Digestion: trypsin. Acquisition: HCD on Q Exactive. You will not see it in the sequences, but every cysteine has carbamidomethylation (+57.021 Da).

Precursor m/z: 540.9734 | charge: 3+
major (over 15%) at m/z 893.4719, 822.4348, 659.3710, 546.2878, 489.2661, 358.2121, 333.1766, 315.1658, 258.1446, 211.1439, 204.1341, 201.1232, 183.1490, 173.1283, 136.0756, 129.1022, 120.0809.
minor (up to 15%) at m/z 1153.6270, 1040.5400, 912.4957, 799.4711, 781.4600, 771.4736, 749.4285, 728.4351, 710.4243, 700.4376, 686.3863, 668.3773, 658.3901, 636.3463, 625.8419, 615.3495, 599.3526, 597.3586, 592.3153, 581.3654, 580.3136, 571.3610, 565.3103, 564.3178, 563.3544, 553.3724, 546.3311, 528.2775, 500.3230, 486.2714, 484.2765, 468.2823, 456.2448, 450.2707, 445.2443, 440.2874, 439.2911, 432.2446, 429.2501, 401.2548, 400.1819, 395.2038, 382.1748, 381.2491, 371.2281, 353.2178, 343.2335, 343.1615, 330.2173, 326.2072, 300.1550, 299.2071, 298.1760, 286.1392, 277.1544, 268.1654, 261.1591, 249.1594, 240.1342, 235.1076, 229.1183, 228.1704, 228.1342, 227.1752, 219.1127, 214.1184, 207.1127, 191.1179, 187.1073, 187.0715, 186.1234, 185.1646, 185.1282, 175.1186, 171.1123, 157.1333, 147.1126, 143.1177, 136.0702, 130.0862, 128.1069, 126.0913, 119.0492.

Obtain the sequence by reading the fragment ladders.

Precursor neutral mass is 1619.898 Da (m/z 540.9734, charge state 3+).

y ions, from the C-terminus, starting at water plus a proton (19.018):
y1 147.1126: +128.0948 = K
y2 204.1341: +57.0215 = G
y3 333.1766: +129.0425 = a gap consistent with E
y4 432.2446: +99.0680 = V
y5 489.2661: +57.0215 = G
y6 546.2878: +57.0217 = G
y7 659.3710: +113.0832 = L/I
y8 822.4348: +163.0638 = Y
y9 893.4719: +71.0371 = A
y10 1040.5400: +147.0681 = F
y11 1153.6270: +113.0870 = L/I
What is left from the last y ion to MH+: 467.28 = an open gap

We read the b series from the N-terminus, starting from a proton (1.007):
b2 201.1232: +200.1159 = tentatively L/I + S, or T + V, order unknown
b3 258.1446: +57.0214 = G
b4 371.2281: +113.0835 = L/I
b5 468.2823: +97.0542 = P
b6 581.3654: +113.0831 = L/I
b7 728.4351: +147.0697 = F
b8 799.4711: +71.0360 = A

So far the sequence reads <200.1159>GLPLFAYLGGV<129.0425>GK, with masses in place of the unread parts. I and L are not distinguished.

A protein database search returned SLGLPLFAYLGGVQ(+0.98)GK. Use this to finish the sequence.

SL weighs 200.116, for the gap of 200.1159.
Q(+0.98) weighs 129.043, for the gap of 129.0425.
Its calculated mass is 1619.892 Da, and the precursor gives 1619.898.

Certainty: 99%
Peak identities:
* 120.0809 = imm. F
* 129.1022 = y1-H2O
* 130.0862 = y1-NH3
* 136.0756 = imm. Y
* 143.1177 = int LG-CO
* 147.1126 = y1
* 171.1123 = int LG
* 173.1283 = a2
* 183.1490 = int LP-CO
* 186.1234 = y2-H2O
* 187.0715 = int Q(+0.98)G
* 187.1073 = y2-NH3
* 191.1179 = int FA-CO
* 201.1232 = b2
* 204.1341 = y2
* 207.1127 = int AY-CO
* 211.1439 = int LP
* 214.1184 = int GGV
* 219.1127 = int FA
* 228.1342 = int LGG
* 229.1183 = int VQ(+0.98)
* 235.1076 = int AY
* 240.1342 = b3-H2O
* 249.1594 = int YL-CO
* 258.1446 = b3
* 261.1591 = int LF
* 268.1654 = int GLP
* 277.1544 = int YL
* 286.1392 = int GVQ(+0.98)
* 315.1658 = y3-H2O
* 333.1766 = y3
* 343.1615 = int GGVQ(+0.98)
* 343.2335 = a4
* 353.2178 = b4-H2O
* 358.2121 = int PLF
* 371.2281 = b4
* 381.2491 = int LGLP
* 382.1748 = int FAY
* 429.2501 = int PLFA
* 432.2446 = y4
* 440.2874 = a5
* 450.2707 = b5-H2O
* 468.2823 = b5
* 489.2661 = y5
* 546.2878 = y6
* 553.3724 = a6
* 563.3544 = b6-H2O
* 581.3654 = b6
* 592.3153 = int PLFAY
* 625.8419 = y12^2
* 659.3710 = y7
* 700.4376 = a7
* 710.4243 = b7-H2O
* 728.4351 = b7
* 771.4736 = a8
* 781.4600 = b8-H2O
* 799.4711 = b8
* 822.4348 = y8
* 893.4719 = y9
* 1040.5400 = y10
* 1153.6270 = y11